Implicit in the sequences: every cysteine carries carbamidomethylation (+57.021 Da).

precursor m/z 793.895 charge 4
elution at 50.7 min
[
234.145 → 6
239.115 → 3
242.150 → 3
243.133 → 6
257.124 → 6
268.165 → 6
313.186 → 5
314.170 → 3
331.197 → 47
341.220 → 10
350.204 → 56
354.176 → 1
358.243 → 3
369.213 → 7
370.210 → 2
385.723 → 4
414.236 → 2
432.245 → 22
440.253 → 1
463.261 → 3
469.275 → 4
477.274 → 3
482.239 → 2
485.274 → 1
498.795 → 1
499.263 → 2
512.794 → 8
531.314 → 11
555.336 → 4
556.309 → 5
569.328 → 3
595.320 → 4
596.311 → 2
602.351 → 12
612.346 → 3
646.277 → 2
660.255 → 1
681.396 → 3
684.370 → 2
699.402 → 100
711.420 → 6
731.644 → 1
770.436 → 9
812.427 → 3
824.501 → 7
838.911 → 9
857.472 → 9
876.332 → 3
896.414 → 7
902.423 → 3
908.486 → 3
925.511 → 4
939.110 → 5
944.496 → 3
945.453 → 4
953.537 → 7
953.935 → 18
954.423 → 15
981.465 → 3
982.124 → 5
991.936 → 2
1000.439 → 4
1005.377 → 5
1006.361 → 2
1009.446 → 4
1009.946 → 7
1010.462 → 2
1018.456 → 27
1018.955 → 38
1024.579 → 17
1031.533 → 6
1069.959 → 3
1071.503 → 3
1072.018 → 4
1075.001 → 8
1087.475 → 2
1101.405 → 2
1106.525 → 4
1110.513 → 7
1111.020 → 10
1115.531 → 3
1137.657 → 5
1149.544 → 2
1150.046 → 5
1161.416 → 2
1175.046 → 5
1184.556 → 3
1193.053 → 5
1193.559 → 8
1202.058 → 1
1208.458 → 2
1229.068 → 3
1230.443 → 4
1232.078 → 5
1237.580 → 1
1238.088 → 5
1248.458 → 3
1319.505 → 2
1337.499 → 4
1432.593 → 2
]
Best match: VLQQK(+114.04)LEAIEDDSGRETDSSSAPAVTPSK
Est. probability: 0.99
Modifications: a diglycine remnant of ubiquitin on K5
Chemical formula: C131H218N38O53
Monoisotopic mass: 3171.5531 Da
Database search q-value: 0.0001
Species: Mus musculus
Precursor neutral mass: 3171.551 Da
Annotated peaks: 699.40 (y7), 350.20 (y7²⁺), 331.20 (y3), 1018.96 (y20²⁺ iso1), 1018.46 (y20²⁺), 432.25 (y4), 953.94 (y19²⁺), 1024.58 (b8), 602.35 (y6), 531.31 (y5), 1111.02 (y22²⁺ iso1), 341.22 (b3), 838.91 (y17²⁺), 857.47 (y9), 770.44 (y8), 1193.56 (b21-NH3²⁺), 512.79 (b8²⁺), 1075.00 (y21²⁺), 896.41 (y18²⁺), 953.54 (b7), 369.21 (PAVT internal), 824.50 (b6), 1009.95 (y20-NH3²⁺), 1110.51 (y22²⁺), 1031.53 (y11), 711.42 (b5), 268.17 (PAV internal), 234.15 (y2), 243.13 (LE internal), 257.12 (QQ internal), 1175.05 (y23²⁺), 556.31 (K(+114.04)LEA internal), 1137.66 (b9), 1150.05 (b20-NH3²⁺), 313.19 (y3-H2O), 1193.05 (b21-H2O²⁺), 1106.53 (b19-NH3²⁺), 469.28 (b4), 385.72 (y8²⁺), 1009.45 (y20-H2O²⁺), 1071.50 (b18²⁺), 944.50 (y10), 569.33 (b9²⁺), 242.15 (LQ internal), 314.17 (y3-NH3), 612.35 (LQQK(+114.04) internal), 681.40 (y7-H2O), 477.27 (b7²⁺), 1229.07 (b22-NH3²⁺), 1149.54 (b20-H2O²⁺), 499.26 (QQK(+114.04) internal), 370.21 (LQQ internal), 414.24 (y4-H2O), 1237.58 (b22²⁺), 485.27 (K(+114.04)LE internal), 1202.06 (b21²⁺)

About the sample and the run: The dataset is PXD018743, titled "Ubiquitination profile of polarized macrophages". The sample comes from Mus musculus. Sample conditions: material: macrophages; treatment: vehicle (PBS); extract: K-ε-GG ubiquitin remnant peptide enrichment. Cleaved with trypsin. The peptide ions were fragmented by HCD; the mass spectrometer was Q Exactive.